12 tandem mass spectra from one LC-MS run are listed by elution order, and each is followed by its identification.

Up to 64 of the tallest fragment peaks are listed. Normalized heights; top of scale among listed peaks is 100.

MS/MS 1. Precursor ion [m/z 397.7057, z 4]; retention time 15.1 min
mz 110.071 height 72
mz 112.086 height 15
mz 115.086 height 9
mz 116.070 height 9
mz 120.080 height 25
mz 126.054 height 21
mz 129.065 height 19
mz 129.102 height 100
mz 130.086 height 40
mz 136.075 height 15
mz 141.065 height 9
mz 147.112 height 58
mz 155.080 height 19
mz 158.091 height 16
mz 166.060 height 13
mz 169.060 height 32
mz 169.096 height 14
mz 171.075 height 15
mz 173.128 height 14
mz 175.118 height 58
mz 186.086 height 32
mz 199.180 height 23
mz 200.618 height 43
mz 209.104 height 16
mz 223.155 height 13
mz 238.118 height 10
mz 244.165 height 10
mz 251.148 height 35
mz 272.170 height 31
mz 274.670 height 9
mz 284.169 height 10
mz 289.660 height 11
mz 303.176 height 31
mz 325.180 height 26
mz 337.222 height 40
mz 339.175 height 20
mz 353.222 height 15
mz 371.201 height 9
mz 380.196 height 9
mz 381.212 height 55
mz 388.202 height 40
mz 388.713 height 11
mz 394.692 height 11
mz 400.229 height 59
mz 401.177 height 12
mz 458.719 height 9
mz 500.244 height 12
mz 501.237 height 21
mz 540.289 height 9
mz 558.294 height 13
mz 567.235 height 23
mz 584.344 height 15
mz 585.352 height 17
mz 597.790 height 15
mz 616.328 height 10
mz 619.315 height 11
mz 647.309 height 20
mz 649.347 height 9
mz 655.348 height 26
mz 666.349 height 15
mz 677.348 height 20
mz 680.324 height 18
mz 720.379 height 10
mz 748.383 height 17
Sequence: GQAGASRPHAPGTPAGR (highly likely, 90%)
Peaks accounted for: 110.071 [immonium H]; 112.086 [immonium R-NH3]; 158.091 [a2]; 169.060 [b2-NH3]; 175.118 [y1]; 186.086 [b2]; 200.618 [y4++]; 303.176 [y3]; 400.229 [y4]; 458.719 [b10-NH3++]; 540.289 [y6-H2O]; 558.294 [y6]; 655.348 [y7]; 666.349 [y14++]

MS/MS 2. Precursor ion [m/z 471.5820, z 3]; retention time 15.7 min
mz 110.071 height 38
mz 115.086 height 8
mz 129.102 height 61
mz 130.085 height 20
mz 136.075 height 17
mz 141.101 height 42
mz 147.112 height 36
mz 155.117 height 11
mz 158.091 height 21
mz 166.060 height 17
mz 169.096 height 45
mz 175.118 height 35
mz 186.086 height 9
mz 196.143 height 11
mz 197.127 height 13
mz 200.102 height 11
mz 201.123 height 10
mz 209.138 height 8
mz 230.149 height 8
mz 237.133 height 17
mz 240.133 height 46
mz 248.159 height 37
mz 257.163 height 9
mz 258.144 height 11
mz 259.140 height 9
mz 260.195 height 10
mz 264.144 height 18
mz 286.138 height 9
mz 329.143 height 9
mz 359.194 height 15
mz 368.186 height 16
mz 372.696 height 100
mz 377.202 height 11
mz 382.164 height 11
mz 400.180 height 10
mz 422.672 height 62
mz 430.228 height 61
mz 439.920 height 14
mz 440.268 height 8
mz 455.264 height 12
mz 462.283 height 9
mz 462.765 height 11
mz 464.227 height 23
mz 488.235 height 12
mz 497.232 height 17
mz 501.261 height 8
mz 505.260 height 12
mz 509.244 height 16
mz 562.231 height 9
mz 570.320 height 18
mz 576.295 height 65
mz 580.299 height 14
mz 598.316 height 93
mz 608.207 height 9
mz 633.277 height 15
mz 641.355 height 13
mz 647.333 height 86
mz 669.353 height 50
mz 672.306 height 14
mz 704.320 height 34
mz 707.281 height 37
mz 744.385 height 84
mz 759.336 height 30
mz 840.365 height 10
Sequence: KTEAPAAPAAQETK (almost certain, 99%)
Peaks accounted for: 129.102 [y1-H2O]; 130.085 [y1-NH3]; 141.101 [int(AP-CO)]; 147.112 [y1]; 169.096 [int(AP)]; 200.102 [int(AQ)]; 230.149 [b2]; 240.133 [int(APA)]; 248.159 [y2]; 264.144 [b5++]; 329.143 [int(AQE)]; 359.194 [b3]; 372.696 [y7++]; 377.202 [y3]; 400.180 [int(AAQE)]; 430.228 [b4]; 488.235 [y4-NH3]; 497.232 [int(PAAQE)]; 505.260 [y4]; 570.320 [a6]; 576.295 [y5]; 598.316 [b6]; 641.355 [a7]; 647.333 [y6]; 669.353 [b7]; 744.385 [y7]

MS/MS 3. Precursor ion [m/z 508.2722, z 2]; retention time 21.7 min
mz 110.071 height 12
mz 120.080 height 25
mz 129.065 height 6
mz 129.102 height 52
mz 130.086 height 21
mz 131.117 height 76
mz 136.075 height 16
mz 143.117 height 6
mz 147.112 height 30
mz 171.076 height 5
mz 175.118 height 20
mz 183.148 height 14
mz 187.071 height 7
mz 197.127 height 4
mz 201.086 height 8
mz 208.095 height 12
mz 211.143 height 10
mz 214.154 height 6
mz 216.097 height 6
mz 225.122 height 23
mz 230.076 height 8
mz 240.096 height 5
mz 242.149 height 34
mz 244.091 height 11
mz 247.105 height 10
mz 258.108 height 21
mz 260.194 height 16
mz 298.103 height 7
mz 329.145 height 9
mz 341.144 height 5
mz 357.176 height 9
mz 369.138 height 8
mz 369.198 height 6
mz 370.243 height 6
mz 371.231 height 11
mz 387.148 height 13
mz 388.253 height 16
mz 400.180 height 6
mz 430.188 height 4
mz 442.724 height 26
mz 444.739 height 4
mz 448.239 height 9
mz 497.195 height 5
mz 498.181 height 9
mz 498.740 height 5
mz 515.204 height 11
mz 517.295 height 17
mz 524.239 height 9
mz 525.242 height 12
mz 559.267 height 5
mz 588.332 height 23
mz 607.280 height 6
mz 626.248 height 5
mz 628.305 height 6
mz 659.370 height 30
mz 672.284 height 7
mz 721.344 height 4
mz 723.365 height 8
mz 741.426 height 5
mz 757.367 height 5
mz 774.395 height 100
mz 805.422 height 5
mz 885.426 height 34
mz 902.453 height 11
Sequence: LQDAAEQLK (almost certain, 99%)
Peaks accounted for: 129.102 [y1-H2O]; 130.086 [y1-NH3]; 147.112 [y1]; 187.071 [int(DA)]; 201.086 [int(AE)]; 214.154 [a2]; 216.097 [int(QD-CO)]; 225.122 [b2-NH3]; 240.096 [int(EQ-H2O)]; 242.149 [b2]; 244.091 [int(QD)]; 258.108 [int(EQ)]; 260.194 [y2]; 329.145 [int(AEQ)]; 357.176 [b3]; 370.243 [y3-H2O]; 371.231 [y3-NH3]; 387.148 [int(DAAE)]; 388.253 [y3]; 400.180 [int(AAEQ)]; 442.724 [y8-H2O++]; 517.295 [y4]; 588.332 [y5]; 659.370 [y6]; 757.367 [y7-NH3]; 774.395 [y7]; 885.426 [y8-NH3]; 902.453 [y8]

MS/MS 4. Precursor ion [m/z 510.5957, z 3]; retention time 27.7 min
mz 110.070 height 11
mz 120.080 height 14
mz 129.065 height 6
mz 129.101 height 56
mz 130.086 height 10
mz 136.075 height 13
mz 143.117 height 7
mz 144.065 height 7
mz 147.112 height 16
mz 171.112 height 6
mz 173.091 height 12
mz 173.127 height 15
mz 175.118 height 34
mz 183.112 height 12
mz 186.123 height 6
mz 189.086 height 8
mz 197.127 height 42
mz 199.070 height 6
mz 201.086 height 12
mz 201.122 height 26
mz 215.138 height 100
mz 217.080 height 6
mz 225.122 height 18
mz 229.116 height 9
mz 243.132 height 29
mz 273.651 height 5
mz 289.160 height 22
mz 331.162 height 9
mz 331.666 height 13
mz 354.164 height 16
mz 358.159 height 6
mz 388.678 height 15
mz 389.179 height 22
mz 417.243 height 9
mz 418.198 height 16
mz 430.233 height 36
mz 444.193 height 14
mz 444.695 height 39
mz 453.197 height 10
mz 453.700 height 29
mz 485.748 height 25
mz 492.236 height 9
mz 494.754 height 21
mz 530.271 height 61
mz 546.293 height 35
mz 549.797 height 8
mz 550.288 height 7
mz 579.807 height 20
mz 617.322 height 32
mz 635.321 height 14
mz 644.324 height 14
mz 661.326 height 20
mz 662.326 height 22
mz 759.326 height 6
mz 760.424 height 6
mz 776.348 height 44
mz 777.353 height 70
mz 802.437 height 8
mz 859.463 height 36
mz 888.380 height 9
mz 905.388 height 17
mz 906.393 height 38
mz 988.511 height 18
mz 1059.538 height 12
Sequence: ELEVAEGGKAELER (almost certain, 99%)
Peaks accounted for: 143.117 [int(VA-CO)]; 171.112 [int(VA)]; 173.091 [int(AE-CO)]; 175.118 [y1]; 186.123 [int(GK)]; 201.086 [int(AE)]; 201.122 [int(EV-CO)]; 215.138 [a2]; 225.122 [b2-H2O]; 229.116 [int(EV)]; 243.132 [b2]; 354.164 [b3-H2O]; 417.243 [y3]; 430.233 [y8++]; 485.748 [y9-H2O++]; 494.754 [y9++]; 530.271 [y10++]; 579.807 [y11++]; 617.322 [y5]; 635.321 [y12-H2O++]; 644.324 [y12++]; 802.437 [y7]; 859.463 [y8]; 988.511 [y9]; 1059.538 [y10]

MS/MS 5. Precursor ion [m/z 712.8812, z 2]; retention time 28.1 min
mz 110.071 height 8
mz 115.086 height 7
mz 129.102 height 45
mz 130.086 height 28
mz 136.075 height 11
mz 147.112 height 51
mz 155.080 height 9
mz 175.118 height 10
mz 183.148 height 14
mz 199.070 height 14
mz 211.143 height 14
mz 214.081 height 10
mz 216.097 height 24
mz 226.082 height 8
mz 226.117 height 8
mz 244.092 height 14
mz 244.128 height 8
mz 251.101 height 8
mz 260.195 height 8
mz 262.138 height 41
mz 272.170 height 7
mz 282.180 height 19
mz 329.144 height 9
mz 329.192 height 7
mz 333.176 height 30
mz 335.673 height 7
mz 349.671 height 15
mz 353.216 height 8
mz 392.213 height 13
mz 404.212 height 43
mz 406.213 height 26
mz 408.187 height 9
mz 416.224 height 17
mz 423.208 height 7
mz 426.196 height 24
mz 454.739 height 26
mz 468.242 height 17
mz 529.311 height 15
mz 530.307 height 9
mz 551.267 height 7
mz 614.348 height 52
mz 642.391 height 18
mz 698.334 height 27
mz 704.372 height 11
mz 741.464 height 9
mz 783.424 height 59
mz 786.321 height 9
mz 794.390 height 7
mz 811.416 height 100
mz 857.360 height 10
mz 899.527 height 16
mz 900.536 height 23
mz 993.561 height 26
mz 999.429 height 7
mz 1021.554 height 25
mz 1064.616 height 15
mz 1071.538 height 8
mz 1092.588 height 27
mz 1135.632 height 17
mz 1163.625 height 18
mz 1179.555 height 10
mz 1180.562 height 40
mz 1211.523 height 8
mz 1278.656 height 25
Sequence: RHEQFIPIAADK (almost certain, 99%)
Peaks accounted for: 110.071 [immonium H]; 129.102 [y1-H2O]; 130.086 [y1-NH3]; 147.112 [y1]; 183.148 [int(IP-CO)]; 211.143 [int(IP)]; 244.128 [y2-H2O]; 262.138 [y2]; 282.180 [int(PIA)]; 333.176 [y3]; 353.216 [int(PIAA)]; 404.212 [y4]; 406.213 [b6++]; 423.208 [b3]; 454.739 [b7++]; 468.242 [int(PIAAD)]; 551.267 [b4]; 614.348 [y6]; 698.334 [b5]; 704.372 [prec-NH3++]; 783.424 [a6]; 794.390 [b6-NH3]; 811.416 [b6]; 993.561 [a8]; 1021.554 [b8]; 1092.588 [b9]; 1135.632 [a10]; 1163.625 [b10]; 1278.656 [b11]

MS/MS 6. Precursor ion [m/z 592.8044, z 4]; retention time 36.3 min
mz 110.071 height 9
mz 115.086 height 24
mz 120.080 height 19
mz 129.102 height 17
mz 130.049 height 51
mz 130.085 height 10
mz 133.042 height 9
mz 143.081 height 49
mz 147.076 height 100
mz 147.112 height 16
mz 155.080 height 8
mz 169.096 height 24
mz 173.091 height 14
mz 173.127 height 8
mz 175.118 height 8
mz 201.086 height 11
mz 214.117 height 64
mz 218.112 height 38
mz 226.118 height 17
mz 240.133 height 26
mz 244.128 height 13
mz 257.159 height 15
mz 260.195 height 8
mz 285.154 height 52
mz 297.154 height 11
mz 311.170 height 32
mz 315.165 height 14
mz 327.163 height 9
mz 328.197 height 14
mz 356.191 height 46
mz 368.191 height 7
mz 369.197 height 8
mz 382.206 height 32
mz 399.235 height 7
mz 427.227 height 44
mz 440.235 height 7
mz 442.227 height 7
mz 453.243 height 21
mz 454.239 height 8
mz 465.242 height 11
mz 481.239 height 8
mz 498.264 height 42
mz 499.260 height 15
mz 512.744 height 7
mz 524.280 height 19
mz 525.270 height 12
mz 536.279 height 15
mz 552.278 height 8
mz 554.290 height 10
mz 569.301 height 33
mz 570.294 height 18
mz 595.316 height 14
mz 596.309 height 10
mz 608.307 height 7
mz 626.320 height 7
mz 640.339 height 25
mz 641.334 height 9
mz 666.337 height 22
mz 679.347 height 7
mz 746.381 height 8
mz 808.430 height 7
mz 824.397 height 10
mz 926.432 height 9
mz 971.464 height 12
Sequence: AAAAAAAAAPAAAATAPTTAATTAATAAQ (highly likely, 90%)
Peaks accounted for: 115.086 [a2]; 130.049 [y1-NH3]; 143.081 [b2]; 147.076 [y1]; 155.080 [int(AT-H2O)]; 169.096 [int(AP)]; 173.091 [int(AT)]; 201.086 [y2-NH3]; 214.117 [b3]; 218.112 [y2]; 226.118 [int(AAT-H2O)]; 240.133 [int(AAP)]; 244.128 [int(AAT)]; 257.159 [a4]; 285.154 [b4]; 311.170 [int(AAAP)]; 315.165 [int(AAAT)]; 328.197 [a5]; 356.191 [b5]; 382.206 [int(PAAAA)]; 399.235 [a6]; 427.227 [b6]; 442.227 [int(PTTAA)]; 498.264 [b7]; 569.301 [b8]; 640.339 [b9]; 808.430 [b11]

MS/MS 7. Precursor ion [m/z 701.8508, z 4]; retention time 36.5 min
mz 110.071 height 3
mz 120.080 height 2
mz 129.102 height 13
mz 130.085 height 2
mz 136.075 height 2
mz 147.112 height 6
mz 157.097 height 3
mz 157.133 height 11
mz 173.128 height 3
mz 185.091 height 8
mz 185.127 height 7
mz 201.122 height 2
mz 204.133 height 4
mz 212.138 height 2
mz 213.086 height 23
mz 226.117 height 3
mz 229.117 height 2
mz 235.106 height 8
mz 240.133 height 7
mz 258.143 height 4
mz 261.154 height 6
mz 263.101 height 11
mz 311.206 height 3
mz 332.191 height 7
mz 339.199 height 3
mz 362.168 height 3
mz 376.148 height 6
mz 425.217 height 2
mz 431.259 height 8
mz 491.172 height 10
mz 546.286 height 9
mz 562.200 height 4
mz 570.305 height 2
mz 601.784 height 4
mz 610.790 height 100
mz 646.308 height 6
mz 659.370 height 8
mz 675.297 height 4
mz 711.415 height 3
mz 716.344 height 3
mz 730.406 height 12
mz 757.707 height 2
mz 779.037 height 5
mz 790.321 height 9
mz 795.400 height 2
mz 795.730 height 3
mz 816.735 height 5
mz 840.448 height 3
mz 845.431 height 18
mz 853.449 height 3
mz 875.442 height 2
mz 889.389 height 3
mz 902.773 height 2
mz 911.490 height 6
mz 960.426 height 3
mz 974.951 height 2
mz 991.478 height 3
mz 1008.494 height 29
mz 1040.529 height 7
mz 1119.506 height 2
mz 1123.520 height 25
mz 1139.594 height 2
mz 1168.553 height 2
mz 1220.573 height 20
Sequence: VGTVIGSNKLEQM[+15.9949]PSKEDAIEHFMK (highly likely, 90%)
Peaks accounted for: 110.071 [immonium H]; 120.080 [immonium F]; 129.102 [a2]; 130.085 [y1-NH3]; 147.112 [y1]; 157.097 [b2]; 240.133 [b3-H2O]; 258.143 [b3]; 339.199 [b4-H2O]; 425.217 [y3]; 716.344 [y12++]; 779.037 [y20+++]; 816.735 [y21+++]; 875.442 [y7]; 974.951 [y16++]; 1119.506 [y9]
Likely interfering peptide: LAPDYDALDVANK (2+, m/z 702.85): 185.127 [b2]; 261.154 [y2]; 332.191 [y3]; 431.259 [y4]; 546.286 [y5]; 659.370 [y6]; 675.297 [b6]; 730.406 [y7]; 845.431 [y8]; 1008.494 [y9]; 1123.520 [y10]; 1220.573 [y11]

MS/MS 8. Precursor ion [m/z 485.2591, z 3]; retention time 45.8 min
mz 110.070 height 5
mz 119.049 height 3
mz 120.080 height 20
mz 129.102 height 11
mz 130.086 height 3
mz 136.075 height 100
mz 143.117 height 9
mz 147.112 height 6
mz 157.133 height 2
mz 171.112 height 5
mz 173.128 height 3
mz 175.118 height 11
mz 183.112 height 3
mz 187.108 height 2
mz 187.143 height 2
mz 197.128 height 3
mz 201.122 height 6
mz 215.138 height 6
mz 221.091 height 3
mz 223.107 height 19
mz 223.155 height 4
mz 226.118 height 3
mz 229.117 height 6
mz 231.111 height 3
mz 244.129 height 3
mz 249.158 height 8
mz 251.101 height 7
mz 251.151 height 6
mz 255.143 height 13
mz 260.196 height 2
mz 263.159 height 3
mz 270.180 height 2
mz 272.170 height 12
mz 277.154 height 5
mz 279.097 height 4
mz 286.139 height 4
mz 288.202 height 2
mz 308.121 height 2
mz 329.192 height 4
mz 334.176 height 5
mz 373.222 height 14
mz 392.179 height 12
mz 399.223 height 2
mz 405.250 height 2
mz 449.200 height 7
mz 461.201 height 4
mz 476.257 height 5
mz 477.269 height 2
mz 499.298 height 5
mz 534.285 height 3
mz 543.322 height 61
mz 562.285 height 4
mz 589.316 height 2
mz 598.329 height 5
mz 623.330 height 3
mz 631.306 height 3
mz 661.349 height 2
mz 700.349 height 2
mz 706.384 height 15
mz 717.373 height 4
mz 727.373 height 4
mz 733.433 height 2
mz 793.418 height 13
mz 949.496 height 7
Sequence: LDYLGVSYGLTPR (almost certain, 99%)
Peaks accounted for: 136.075 [immonium Y]; 143.117 [int(LG-CO)]; 171.112 [int(LG)]; 175.118 [y1]; 187.108 [int(VS)]; 187.143 [int(LT-CO)]; 197.128 [int(LT-H2O)]; 201.122 [a2]; 215.138 [int(LT)]; 221.091 [int(YG)]; 223.107 [int(SY-CO)]; 226.118 [int(GVS-H2O)]; 229.117 [b2]; 244.129 [int(GVS)]; 249.158 [int(YL-CO)]; 251.101 [int(SY)]; 255.143 [y2-NH3]; 263.159 [y5-H2O++]; 270.180 [int(LGV)]; 272.170 [y2]; 277.154 [int(YL)]; 279.097 [int(DY)]; 308.121 [int(SYG)]; 334.176 [int(YLG)]; 373.222 [y3]; 392.179 [b3]; 449.200 [int(DYLG)]; 543.322 [y5]; 562.285 [b5]; 661.349 [b6]; 706.384 [y6]; 793.418 [y7]; 949.496 [y9]

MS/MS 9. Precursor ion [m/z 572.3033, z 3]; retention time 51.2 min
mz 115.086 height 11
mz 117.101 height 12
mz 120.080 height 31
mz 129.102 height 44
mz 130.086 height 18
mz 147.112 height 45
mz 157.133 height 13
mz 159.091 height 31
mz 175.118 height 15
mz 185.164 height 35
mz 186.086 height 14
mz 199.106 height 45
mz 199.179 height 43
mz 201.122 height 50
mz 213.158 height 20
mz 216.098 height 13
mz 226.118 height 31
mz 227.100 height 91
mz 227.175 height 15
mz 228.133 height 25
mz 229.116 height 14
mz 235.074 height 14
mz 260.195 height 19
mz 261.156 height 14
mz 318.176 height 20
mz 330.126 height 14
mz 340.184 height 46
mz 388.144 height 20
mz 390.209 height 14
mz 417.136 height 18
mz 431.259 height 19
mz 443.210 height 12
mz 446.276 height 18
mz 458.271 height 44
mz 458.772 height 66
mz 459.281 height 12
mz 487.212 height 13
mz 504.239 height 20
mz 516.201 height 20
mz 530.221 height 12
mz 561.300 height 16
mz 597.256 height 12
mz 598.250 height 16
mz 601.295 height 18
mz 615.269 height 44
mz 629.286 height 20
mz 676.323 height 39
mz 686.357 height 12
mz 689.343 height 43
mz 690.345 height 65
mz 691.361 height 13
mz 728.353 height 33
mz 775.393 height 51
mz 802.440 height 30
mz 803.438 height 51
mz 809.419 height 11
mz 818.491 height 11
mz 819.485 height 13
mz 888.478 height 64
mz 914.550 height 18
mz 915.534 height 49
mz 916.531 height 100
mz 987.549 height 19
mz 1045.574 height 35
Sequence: VQSDGQIVLVDDWIK (almost certain, 99%)
Peaks accounted for: 129.102 [y1-H2O]; 130.086 [y1-NH3]; 147.112 [y1]; 159.091 [immonium W]; 228.133 [b2]; 260.195 [y2]; 330.126 [int(VDD)]; 388.144 [int(QSDG)]; 417.136 [int(DDW)]; 443.210 [int(LVDD)]; 446.276 [y3]; 487.212 [b5]; 530.221 [int(DDWI)]; 561.300 [y4]; 597.256 [b6-H2O]; 615.269 [b6]; 676.323 [y5]; 728.353 [b7]; 775.393 [y6]; 809.419 [b8-H2O]; 888.478 [y7]; 987.549 [y8]

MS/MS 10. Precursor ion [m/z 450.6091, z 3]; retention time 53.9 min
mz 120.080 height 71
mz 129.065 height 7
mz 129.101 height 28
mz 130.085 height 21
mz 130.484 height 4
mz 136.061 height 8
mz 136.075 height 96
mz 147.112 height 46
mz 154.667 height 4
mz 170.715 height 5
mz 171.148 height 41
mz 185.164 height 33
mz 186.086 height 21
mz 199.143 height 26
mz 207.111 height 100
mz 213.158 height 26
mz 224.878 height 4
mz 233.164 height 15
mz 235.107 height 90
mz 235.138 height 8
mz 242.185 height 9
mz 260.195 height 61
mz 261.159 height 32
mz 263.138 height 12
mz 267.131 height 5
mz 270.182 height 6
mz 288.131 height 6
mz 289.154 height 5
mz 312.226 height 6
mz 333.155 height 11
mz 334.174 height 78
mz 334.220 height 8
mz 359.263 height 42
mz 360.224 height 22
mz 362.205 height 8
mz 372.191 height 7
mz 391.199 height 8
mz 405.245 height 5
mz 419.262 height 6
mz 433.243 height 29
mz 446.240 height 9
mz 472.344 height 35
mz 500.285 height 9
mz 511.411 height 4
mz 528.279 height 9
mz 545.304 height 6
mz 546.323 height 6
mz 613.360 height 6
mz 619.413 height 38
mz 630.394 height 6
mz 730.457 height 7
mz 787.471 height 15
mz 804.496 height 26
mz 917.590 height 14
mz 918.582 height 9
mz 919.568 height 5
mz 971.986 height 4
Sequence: AYVVLGQFLVLK (almost certain, 99%)
Peaks accounted for: 120.080 [immonium F]; 129.101 [y1-H2O]; 130.085 [y1-NH3]; 136.075 [immonium Y]; 147.112 [y1]; 171.148 [int(VV-CO)]; 185.164 [int(VL-CO)]; 186.086 [int(GQ)]; 199.143 [int(VV)]; 207.111 [a2]; 213.158 [int(VL)]; 233.164 [int(FL-CO)]; 235.107 [b2]; 242.185 [y2-H2O]; 260.195 [y2]; 261.159 [int(FL)]; 263.138 [int(YV)]; 270.182 [int(VLG)]; 312.226 [int(VVL)]; 333.155 [int(GQF)]; 334.174 [b3]; 359.263 [y3]; 360.224 [int(FLV)]; 362.205 [int(YVV)]; 405.245 [a4]; 433.243 [b4]; 446.240 [int(LGQF)]; 472.344 [y4]; 546.323 [b5]; 619.413 [y5]; 787.471 [y7-NH3]; 804.496 [y7]

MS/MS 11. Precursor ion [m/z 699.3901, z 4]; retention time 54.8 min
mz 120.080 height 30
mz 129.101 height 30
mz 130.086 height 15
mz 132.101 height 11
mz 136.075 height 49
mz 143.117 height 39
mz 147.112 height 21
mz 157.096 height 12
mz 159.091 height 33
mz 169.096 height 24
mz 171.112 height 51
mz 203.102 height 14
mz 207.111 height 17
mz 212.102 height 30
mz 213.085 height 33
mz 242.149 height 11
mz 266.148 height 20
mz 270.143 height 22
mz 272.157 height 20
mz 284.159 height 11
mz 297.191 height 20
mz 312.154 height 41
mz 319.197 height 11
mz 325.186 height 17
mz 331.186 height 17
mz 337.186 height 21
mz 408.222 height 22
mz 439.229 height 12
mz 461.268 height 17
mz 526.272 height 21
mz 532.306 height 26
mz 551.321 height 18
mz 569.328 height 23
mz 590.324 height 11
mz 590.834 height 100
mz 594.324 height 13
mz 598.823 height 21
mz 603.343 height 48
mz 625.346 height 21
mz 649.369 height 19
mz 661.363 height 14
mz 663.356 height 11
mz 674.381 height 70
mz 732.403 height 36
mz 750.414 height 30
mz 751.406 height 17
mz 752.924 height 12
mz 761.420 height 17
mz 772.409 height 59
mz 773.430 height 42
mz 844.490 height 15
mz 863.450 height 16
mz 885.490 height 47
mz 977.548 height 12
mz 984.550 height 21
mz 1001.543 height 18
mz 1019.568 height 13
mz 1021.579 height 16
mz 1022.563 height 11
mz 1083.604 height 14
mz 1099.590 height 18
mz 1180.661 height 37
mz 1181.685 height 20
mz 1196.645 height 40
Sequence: AVTPPMPLLTPATPGGLPPAAAVAAAAATAK (highly likely, 90%)
Peaks accounted for: 129.101 [y1-H2O]; 130.086 [y1-NH3]; 143.117 [a2]; 147.112 [y1]; 171.112 [b2]; 212.102 [int(PGG)]; 242.149 [int(AAV)]; 266.148 [int(PPA)]; 270.143 [int(TPA)]; 272.157 [b3]; 319.197 [y3]; 325.186 [int(PGGL)]; 337.186 [int(PPAA)]; 408.222 [int(PPAAA)]; 461.268 [y5]; 532.306 [y6]; 590.834 [y14++]; 603.343 [y7]; 649.369 [int(PPMPLL)]; 674.381 [y8]; 752.924 [y18++]; 844.490 [y10]; 1021.579 [b10]; 1083.604 [y13]; 1180.661 [y14]
Likely interfering peptide: TTPDVIFVFGFR (2+, m/z 699.87): 203.102 [b2]; 526.272 [y4]; 625.346 [y5]; 772.409 [y6]; 885.490 [y7]; 1099.590 [y9]; 1196.645 [y10]

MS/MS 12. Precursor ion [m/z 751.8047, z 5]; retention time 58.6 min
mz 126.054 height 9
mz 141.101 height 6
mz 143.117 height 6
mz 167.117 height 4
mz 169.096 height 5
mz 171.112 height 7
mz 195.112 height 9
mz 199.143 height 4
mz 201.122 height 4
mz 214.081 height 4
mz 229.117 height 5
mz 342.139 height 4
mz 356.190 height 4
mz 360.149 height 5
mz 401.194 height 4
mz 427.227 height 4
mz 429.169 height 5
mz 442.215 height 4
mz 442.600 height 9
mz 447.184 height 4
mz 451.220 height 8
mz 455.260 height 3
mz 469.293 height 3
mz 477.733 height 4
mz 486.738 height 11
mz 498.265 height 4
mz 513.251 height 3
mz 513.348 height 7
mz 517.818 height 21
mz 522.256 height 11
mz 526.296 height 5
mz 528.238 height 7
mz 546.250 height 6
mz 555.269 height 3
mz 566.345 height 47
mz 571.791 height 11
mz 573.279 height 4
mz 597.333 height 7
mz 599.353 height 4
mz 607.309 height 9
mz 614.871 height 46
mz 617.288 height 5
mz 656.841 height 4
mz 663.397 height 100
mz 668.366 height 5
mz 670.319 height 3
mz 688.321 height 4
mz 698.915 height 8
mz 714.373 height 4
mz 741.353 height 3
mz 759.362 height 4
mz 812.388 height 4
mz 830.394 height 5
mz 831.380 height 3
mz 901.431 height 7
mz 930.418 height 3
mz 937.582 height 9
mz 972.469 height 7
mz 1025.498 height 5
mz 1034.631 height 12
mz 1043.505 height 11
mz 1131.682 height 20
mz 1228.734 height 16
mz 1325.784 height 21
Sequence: GSSGASVAAAAAAAVAVVESMVTATEVAPPPPPVEVPIRK (highly likely, 90%)
Peaks accounted for: 141.101 [int(AP-CO)]; 143.117 [int(VA-CO)]; 167.117 [int(PP-CO)]; 169.096 [int(AP)]; 171.112 [int(VA)]; 195.112 [int(PP)]; 199.143 [int(VV)]; 201.122 [int(VT)]; 214.081 [b3-H2O]; 229.117 [int(VE)]; 342.139 [b5-H2O]; 360.149 [b5]; 429.169 [b6-H2O]; 442.600 [y12+++]; 447.184 [b6]; 469.293 [y8++]; 513.348 [y4]; 517.818 [y9++]; 528.238 [b7-H2O]; 546.250 [b7]; 566.345 [y10++]; 614.871 [y11++]; 617.288 [b8]; 663.397 [y12++]; 688.321 [b9]; 698.915 [y13++]; 741.353 [b10-H2O]; 759.362 [b10]; 812.388 [b11-H2O]; 830.394 [b11]; 901.431 [b12]; 937.582 [y8]; 972.469 [b13]; 1025.498 [b14-H2O]; 1034.631 [y9]; 1043.505 [b14]; 1131.682 [y10]; 1228.734 [y11]; 1325.784 [y12]

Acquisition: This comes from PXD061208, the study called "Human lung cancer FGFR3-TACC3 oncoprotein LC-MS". Sample source (organism): Homo sapiens. The study looks for interaction partners that may mediate oncogenesis driven by the FGFR3-TACC3 fusion in lung cancer. FLAG immunoprecipitates from A549 cells expressing FGFR3 or one of two FGFR3-TACC3 fusion variants (FTS, FTL) were analysed by label-free quantitative proteomics. The sample: strain: A549; material: cell lysate immunoprecipitate; extract: anti-FLAG immunoprecipitation. The enzyme used for digestion was trypsin. How were the spectra acquired? On Orbitrap Exploris 480, using HCD.